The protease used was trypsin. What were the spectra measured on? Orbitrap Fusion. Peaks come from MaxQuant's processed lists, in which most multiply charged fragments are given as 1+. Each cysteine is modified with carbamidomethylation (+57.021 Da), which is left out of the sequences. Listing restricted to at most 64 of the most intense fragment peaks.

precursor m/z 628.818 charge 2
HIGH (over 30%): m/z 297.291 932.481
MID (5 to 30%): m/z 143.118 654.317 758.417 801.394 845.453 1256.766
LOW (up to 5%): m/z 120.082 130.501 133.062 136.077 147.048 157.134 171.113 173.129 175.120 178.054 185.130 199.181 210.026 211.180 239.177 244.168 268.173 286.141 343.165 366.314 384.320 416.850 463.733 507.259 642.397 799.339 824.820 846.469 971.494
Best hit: GLDGLFFTGSSR (0.99)
Mods: none; Matched intensity: 19%; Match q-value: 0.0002; Order not fixed by the main ion series: G1-L2, T8-S11
Annotated peaks:
  175.120 y1
  507.259 y5
  654.317 y6
  801.394 y7
  971.494 y9
  171.113 b2
  286.141 b3
  343.165 b4
  143.118 a2
  120.082 Imm-F